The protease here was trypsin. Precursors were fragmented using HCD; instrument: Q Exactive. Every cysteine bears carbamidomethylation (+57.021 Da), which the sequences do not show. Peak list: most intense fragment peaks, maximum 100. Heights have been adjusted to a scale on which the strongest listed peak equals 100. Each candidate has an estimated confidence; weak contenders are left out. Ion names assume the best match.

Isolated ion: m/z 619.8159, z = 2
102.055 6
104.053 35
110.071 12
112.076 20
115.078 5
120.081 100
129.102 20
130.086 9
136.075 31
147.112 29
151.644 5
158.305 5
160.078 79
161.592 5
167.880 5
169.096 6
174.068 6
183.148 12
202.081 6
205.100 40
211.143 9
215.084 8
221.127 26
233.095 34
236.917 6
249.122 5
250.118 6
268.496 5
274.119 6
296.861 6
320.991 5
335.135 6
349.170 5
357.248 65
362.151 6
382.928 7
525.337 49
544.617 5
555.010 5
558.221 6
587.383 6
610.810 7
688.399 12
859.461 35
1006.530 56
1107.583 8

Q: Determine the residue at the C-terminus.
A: Lysine, K.

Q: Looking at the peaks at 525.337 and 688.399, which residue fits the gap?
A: The distance between the peaks is 163.062, which fits the residue mass of tyrosine (Y), 163.063.

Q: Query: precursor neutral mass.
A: 1237.617 Da [(m/z − 1.00728) × 2].

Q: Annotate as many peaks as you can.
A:
147.112	y1
357.248	y3
525.337	y5
688.399	y6
859.461	y8
1006.530	y9
1107.583	y10
233.095	b2
129.102	y1-H2O
130.086	y1-NH3
215.084	b2-H2O
362.151	b3-H2O
205.100	a2
610.810	parent-H2O++
169.096	PA internal
183.148	PL-CO internal
211.143	PL internal
221.127	TF-CO internal
249.122	TF internal
335.135	GNY internal
104.053	imm. M
120.081	imm. F
136.075	imm. Y

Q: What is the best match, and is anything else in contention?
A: MTFGNYPAPLK - secure

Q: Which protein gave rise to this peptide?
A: Trifunctional enzyme subunit alpha, mitochondrial (Bm2467, A0A0H5S3R4), residues 293 to 303.

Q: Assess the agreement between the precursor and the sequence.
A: The calculated m/z is 619.8155, so the error is +0.6 ppm.

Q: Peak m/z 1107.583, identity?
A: m/z: 1107.583 | Ion: y10 | Description: the last 10 residues (TFGNYPAPLK), charge 1+